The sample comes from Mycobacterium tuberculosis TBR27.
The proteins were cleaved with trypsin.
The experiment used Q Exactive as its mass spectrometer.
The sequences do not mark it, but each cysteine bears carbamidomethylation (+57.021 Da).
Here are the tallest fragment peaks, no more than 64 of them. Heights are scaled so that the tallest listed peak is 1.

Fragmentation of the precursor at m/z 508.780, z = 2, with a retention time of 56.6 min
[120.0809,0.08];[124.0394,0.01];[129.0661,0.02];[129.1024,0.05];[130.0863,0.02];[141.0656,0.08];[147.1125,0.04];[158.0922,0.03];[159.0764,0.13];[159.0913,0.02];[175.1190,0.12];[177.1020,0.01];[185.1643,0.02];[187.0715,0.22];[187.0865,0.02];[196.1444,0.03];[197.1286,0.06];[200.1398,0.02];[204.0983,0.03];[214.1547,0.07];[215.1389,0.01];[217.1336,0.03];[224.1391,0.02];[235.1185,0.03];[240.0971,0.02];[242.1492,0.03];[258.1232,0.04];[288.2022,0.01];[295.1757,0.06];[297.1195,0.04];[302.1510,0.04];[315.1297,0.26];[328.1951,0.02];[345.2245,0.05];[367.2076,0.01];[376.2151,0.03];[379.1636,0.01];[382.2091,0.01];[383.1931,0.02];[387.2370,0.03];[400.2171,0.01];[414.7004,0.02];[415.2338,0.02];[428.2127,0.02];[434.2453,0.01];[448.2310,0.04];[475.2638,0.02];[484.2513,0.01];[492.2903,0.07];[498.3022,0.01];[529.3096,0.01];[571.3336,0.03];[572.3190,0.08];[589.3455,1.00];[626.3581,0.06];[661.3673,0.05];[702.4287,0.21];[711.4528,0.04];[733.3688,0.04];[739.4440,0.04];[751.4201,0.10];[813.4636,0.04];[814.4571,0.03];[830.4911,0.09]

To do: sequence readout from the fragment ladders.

From precursor m/z 508.780 and charge 2+, the neutral mass comes to 1015.545 Da.

y series, C-terminal end first, starting from the mass of water plus a proton (19.018):
y1 175.1190: +156.1012 = R
y2 288.2022: +113.0832 = L/I
y3 345.2245: +57.0223 = G
y4 492.2903: +147.0658 = F
y5 589.3455: +97.0552 = P
y6 702.4287: +113.0832 = L/I
y7 830.4911: +128.0624 = Q
From the final y ion to the full peptide (MH+): 186.06 = tentatively W, or A + D, or E + G, order unknown

Starting from a proton (1.007), the b series reads from the N-terminus:
b ion 187.0715: +186.0642 = tentatively W, or A + D, or E + G, order unknown
b ion 315.1297: +128.0582 = Q
b ion 428.2127: +113.0830 = L/I

From these steps alone: [186.0642 Da]QLPFGLR. Any L could be I.

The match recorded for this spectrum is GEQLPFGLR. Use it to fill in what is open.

GE weighs 186.064, for the gap of 186.0642.
Peptide mass: 1015.545 Da (calculated).

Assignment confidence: high
Peaks accounted for:
imm F	120.0809
y1-NH3	158.0922
a2	159.0764
y1	175.1190
b2	187.0715
int. QL-CO	214.1547
int. QL	242.1492
y2	288.2022
y5^2	295.1757
b3-H2O	297.1195
int. PFG	302.1510
b3	315.1297
y3-NH3	328.1951
y3	345.2245
a4	400.2171
int. LPFG	415.2338
b4	428.2127
y4-NH3	475.2638
y4	492.2903
y5-NH3	572.3190
y5	589.3455
y6	702.4287
y7-NH3	813.4636
y7-NH3 M+1	814.4571
y7	830.4911